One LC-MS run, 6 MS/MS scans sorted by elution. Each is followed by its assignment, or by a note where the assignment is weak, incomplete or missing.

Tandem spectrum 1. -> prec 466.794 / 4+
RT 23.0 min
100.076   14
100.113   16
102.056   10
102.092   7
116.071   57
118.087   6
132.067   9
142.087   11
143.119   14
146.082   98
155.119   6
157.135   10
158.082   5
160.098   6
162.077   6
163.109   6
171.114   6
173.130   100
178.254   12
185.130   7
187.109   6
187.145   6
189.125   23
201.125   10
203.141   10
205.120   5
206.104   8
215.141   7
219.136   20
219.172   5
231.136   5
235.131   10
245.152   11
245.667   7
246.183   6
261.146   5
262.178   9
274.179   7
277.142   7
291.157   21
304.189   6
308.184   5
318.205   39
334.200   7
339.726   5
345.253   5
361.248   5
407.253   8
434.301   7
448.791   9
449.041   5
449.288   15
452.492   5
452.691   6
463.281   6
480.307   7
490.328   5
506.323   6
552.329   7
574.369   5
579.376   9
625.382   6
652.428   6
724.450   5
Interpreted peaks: none made
Top hit: none found
Observed mass: 1863.147 Da

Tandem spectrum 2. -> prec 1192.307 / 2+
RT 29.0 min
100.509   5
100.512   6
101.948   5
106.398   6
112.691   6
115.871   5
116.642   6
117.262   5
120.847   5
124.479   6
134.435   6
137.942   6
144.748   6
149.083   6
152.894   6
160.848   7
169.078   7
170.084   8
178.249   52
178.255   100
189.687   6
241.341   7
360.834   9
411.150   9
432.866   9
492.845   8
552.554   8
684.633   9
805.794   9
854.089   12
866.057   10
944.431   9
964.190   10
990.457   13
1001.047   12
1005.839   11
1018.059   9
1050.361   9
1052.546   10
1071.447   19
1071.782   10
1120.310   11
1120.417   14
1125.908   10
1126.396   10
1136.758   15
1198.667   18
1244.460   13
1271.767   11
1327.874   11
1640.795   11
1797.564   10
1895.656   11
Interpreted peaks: none made
Top hit: no confident match
Observed mass: 2382.599 Da

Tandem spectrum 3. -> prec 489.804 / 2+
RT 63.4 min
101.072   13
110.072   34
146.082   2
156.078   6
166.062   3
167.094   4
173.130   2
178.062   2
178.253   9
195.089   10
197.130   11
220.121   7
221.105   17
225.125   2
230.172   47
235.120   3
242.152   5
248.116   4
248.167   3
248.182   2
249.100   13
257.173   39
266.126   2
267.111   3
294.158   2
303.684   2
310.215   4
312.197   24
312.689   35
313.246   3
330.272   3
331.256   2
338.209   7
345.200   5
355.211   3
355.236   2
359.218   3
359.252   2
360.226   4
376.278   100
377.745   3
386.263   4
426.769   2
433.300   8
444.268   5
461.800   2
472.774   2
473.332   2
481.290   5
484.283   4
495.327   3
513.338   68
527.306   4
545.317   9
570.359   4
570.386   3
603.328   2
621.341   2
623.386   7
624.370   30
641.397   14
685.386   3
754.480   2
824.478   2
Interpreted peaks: 481.290: p-NH3^2+ | 230.172: whole tag
Top hit: (+229.16)-IAVSGFR (30%)
Observed mass: 977.593 Da

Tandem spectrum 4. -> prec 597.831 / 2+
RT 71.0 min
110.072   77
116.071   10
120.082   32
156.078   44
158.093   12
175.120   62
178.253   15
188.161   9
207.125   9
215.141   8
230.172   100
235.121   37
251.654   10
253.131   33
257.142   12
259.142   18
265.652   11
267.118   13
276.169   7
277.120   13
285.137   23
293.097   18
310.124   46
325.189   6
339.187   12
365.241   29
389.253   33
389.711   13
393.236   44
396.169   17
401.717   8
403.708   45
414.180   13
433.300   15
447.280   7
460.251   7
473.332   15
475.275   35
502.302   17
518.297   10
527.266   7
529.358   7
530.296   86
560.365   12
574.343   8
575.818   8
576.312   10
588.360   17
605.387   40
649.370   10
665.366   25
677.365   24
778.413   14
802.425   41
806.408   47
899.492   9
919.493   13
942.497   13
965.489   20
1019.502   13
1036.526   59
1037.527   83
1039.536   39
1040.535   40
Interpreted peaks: 175.120: y1 +R | 276.169: y2 +T | 389.253: y3 +L | 518.297: y4 +E | 665.366: y5 +F | 802.425: y6 +H | 401.717: y6^2+ | 393.236: b1 +(+229.16)-Y | 530.296: b2 +H | 677.365: b3 +F | 806.408: b4 +E | 403.708: b4^2+ | 919.493: b5 +L | 460.251: b5^2+ | 158.093: y1-NH3 | 259.142: y2-NH3 | 365.241: a1 | 502.302: a2 | 649.370: a3 | 778.413: a4 | 215.141: internal LT | 257.142: internal HF-CO | 277.120: internal FE | 285.137: internal HF | 396.169: internal HFE-H2O | 414.180: internal HFE | 527.266: internal HFEL | 110.072: imm. H | 120.082: imm. F | 230.172: whole tag
Top hit: (+229.16)-YHFELTR (99%)
Explained intensity: 54%
From protein: DNA-directed RNA polymerase subunit omega (rpoZ, B8FSC1)
Taxon: Desulfitobacterium hafniense
Observed mass: 1193.647 Da
Order taken from the database: none

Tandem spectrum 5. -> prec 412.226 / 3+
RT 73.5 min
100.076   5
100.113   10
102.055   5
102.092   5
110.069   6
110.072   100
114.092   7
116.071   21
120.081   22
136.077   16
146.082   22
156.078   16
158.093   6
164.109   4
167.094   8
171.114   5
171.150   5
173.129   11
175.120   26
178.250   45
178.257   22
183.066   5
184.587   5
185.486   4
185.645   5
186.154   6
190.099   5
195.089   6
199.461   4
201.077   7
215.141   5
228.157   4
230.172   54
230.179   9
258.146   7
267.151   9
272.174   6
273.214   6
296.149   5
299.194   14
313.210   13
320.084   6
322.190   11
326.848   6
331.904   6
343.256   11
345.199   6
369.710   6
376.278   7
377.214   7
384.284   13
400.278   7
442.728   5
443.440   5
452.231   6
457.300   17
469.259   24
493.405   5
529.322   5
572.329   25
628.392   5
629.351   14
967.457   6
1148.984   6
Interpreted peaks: 175.120: y1 +R | 322.190: y2 +F | 469.259: y3 +F | 343.256: b1 +(+229.16)-L | 457.300: b2 +N | 572.329: b3 +D | 629.351: b4 +G | 158.093: y1-NH3 | 452.231: y3-NH3 | 110.072: imm. H | 120.081: imm. F | 230.172: whole tag
Top hit: (+229.16)-LNDGHFFR (95%)
Explained intensity: 42%
From protein: Stage 0 sporulation protein A homolog (Dhaf_1994, B8FRB7)
Taxon: Desulfitobacterium hafniense
Observed mass: 1233.656 Da
Order taken from the database: none

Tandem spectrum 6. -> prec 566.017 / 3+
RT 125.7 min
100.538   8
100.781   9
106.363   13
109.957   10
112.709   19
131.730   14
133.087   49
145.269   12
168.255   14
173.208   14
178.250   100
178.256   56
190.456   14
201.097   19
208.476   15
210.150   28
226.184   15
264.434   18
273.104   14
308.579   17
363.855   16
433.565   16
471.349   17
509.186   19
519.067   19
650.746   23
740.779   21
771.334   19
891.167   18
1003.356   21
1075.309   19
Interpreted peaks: none made
Top hit: no peptide assigned
Observed mass: 1695.029 Da

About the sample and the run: Sample from Desulfitobacterium hafniense DCB-2. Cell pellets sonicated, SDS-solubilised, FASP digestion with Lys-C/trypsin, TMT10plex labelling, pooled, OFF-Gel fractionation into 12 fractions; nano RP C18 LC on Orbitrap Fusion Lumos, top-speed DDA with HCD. Conditions of this sample: strain: DCB-2; material: cells; extract: OFF-Gel peptide fraction; fraction: 10. Protein cleavage by trypsin. Note that the data were acquired on Orbitrap Fusion Lumos with HCD fragmentation.